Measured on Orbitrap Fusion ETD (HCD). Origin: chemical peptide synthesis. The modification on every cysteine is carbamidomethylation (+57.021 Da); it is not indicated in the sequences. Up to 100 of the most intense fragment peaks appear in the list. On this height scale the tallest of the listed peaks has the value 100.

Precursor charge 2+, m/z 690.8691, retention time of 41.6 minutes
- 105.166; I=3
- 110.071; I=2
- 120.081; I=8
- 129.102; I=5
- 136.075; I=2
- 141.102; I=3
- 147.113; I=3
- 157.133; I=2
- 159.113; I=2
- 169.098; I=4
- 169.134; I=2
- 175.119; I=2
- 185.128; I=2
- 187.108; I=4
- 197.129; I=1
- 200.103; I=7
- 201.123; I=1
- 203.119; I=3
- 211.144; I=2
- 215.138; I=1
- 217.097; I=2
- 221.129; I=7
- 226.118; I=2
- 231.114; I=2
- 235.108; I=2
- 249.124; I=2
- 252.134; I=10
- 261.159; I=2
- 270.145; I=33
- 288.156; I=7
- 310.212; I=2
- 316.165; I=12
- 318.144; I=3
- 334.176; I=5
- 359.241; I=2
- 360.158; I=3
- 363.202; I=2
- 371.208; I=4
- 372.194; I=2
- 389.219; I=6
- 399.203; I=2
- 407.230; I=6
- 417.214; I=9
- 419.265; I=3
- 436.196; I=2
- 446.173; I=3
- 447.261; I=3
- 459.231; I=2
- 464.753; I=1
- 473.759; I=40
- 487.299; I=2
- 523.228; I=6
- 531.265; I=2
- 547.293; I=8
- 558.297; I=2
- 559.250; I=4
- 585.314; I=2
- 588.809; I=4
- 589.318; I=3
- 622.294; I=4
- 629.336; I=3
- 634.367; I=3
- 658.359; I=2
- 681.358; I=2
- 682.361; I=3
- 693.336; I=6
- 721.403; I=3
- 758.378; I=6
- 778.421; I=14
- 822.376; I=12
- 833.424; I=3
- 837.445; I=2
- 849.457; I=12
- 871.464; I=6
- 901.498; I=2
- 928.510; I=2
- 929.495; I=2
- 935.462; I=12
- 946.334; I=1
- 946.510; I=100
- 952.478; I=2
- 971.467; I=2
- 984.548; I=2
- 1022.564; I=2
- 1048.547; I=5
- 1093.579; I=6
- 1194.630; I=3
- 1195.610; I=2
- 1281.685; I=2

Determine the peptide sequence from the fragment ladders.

The neutral mass is 1379.724 Da for the 2+ precursor at m/z 690.8691.

Stepping through the y ions from the C-terminus, beginning from water plus a proton (19.018):
y? 359.241: +340.223 = a stretch of undetermined residues
y? 487.299: +128.058 = Q
y? 634.367: +147.068 = F
y? 721.403: +87.036 = S
y? 778.421: +57.018 = G
y? 849.457: +71.036 = A
y? 946.510: +97.053 = P
y? 1093.579: +147.069 = F
y? 1194.630: +101.051 = T
Last y ion to MH+: 186.10 = possibly S + V (order not shown)

Series: b; read from: N-terminus; start: a proton (1.007):
b2 187.108: +186.101 = possibly S + V (order not shown)
b3 288.156: +101.048 = T

The steps fix {186.101}TFPAGSFQ{340.223}, where a mass stands for residues that they leave open.

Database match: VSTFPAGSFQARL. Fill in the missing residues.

VS accounts for the 186.101 gap (calc. 186.100).
ARL accounts for the 340.223 gap (calc. 340.222).
The peptide's calculated mass is 1379.720 Da.

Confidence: 99%
Labelled peaks:
| m/z | ion |
|---|---|
| 946.510 | y9+ |
| 473.759 | y9++ |
| 270.145 | b3-H2O+ |
| 778.421 | y7+ |
| 316.165 | internal-FPA |
| 849.457 | y8+ |
| 417.214 | b4-H2O+ |
| 547.293 | y10++ |
| 120.081 | imm(F) |
| 200.103 | internal-QA |
| 221.129 | internal-TF-CO |
| 288.156 | b3+ |
| 1093.579 | y10+ |
| 187.108 | b2+ |
| 588.809 | y11-H2O++ |
| 169.098 | b2-H2O+ |
| 634.367 | y5+ |
| 721.403 | y6+ |
| 1194.630 | y11+ |
| 589.318 | y11-H2O++ isotope |
| 682.361 | prec-NH3++ |
| 249.124 | internal-TF |
| 235.108 | internal-SF |
| 226.118 | internal-PAG |
| 159.113 | a2+ |
| 231.114 | internal-TF-H2O |
| 487.299 | y4+ |
| 217.097 | internal-SF-H2O |
| 359.241 | y3+ |
| 464.753 | y9-H2O++ |